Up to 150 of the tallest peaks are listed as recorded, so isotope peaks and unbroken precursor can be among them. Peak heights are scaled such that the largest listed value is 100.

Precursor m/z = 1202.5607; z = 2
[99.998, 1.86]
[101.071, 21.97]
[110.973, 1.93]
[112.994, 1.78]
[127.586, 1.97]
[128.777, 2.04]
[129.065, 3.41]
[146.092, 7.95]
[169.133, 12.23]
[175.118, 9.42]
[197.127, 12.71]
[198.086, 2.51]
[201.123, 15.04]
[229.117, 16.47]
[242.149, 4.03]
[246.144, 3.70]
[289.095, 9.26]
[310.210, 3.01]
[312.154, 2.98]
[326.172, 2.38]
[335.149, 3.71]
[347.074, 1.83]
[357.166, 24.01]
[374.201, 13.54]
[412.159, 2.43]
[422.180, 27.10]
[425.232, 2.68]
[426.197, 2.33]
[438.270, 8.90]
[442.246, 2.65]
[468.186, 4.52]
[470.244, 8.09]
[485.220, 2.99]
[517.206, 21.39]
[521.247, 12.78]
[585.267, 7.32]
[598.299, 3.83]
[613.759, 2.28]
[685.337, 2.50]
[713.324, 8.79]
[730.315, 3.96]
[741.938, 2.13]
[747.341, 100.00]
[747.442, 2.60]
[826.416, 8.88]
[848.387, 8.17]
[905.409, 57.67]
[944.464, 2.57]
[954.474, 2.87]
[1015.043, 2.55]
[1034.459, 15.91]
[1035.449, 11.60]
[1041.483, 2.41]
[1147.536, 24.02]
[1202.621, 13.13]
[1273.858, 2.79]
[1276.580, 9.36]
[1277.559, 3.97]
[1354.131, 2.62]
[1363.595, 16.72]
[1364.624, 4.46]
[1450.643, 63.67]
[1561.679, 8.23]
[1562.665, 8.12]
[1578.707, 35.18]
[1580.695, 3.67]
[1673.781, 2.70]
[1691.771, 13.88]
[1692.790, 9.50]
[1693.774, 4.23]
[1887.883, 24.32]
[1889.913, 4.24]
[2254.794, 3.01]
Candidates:
1. DLQC(+57.02)PVLQSSELEGTPEVSC(+57.02)R (99%)
Theoretical neutral mass: 2403.1046 Da
Precursor mass error: +0.9 ppm
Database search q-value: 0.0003
Neutral mass: 2403.107 Da
Identified fragments: 101.071 [Imm-Q]; 169.133 [int(PV-CO)]; 175.118 [y1]; 197.127 [int(PV)]; 201.123 [a2]; 229.117 [b2]; 242.149 [int(LQ)]; 289.095 [int(QC(+57.02))]; 310.210 [int(PVL)]; 326.172 [int(PEV)]; 335.149 [y2]; 422.180 [y3]; 438.270 [int(PVLQ)]; 470.244 [int(C(+57.02)PVL)]; 485.220 [int(QC(+57.02)PV)]; 517.206 [b4]; 521.247 [y4]; 713.324 [b6]; 730.315 [y6-NH3]; 747.341 [y6]; 826.416 [b7]; 848.387 [y7]; 905.409 [y8]; 944.464 [y17 2+]; 954.474 [b8]; 1034.459 [y9]; 1041.483 [b9]; 1147.536 [y10]; 1276.580 [y11]; 1363.595 [y12]; 1450.643 [y13]; 1561.679 [y14-NH3]; 1578.707 [y14]; 1673.781 [y15-H2O]; 1691.771 [y15]; 1887.883 [y17]

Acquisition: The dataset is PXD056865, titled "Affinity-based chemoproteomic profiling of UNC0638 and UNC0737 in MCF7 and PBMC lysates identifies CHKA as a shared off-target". Sample species: Homo sapiens. The peptides come from proteins digested with trypsin. Acquired on Q Exactive. Processing: isotope clusters collapsed and converted to charge 1; other peaks left as measured.